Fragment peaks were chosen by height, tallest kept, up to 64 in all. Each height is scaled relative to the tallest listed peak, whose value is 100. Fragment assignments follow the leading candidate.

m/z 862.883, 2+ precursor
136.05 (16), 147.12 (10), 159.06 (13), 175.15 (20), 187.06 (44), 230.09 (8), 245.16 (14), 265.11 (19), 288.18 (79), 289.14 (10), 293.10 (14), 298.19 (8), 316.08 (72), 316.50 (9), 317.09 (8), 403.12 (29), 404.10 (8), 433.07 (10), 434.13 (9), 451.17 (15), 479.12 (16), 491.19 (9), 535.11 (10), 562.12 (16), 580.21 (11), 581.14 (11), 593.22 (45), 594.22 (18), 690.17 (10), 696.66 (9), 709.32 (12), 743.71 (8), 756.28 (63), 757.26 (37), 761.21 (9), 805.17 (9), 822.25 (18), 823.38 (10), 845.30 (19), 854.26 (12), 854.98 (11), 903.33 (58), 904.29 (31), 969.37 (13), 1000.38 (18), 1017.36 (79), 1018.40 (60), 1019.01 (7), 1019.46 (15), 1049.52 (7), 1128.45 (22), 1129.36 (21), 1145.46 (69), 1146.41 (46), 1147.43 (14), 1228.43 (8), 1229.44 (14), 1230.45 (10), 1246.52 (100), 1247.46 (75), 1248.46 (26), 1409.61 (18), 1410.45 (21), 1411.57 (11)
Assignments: 175.15 y1 +R; 288.18 y2 +L; 403.12 y3 +D; 593.22 y4 +W(+3.99); 756.28 y5 +Y; 903.33 y6 +F; 1017.36 y7 +N; 1145.46 y8 +Q; 1246.52 y9 +T; 1409.61 y10 +Y; 187.06 b2 +AD; 316.08 b3 +E; 479.12 b4 +Y; 580.21 b5 +T; 822.25 b7 +QN; 969.37 b8 +F; 1000.38 y7-17; 1128.45 y8-17; 1229.44 y9-17; 298.19 b3-18; 562.12 b5-18; 690.17 b6-18; 805.17 b7-17; 159.06 a2; 451.17 a4; 136.05 imm. Y; 404.10 y3+i; 594.22 y4+i; 757.26 y5+i; 823.38 b7+i; 904.29 y6+i; 1018.40 y7+i; 1146.41 y8+i; 1230.45 y9-17+i; 1247.46 y9+i
Putative peptide: ADEYTQNFYW(+3.99)DLR 90%
Modifications: oxidation to kynurenine on W10
Chemical formula: C78H105N19O26
Monoisotopic mass: 1723.7478 Da
Bond coverage: 11 of 12
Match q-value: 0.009
From protein: Cholesterol side-chain cleavage enzyme, mitochondrial (Cyp11a1, Q9QZ82)
Protein's organism: Mus musculus
Observed mass: 1723.751 Da
Residues the ladder does not order: A1-D2

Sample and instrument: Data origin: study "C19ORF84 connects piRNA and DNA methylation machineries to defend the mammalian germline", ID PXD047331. The biological source of the sample is Mus musculus. Peptides were produced with trypsin as the protease. Instrument used: Orbitrap Fusion Lumos. Fragmentation used: HCD. MS2 resolution: low (0.5 m/z tolerance).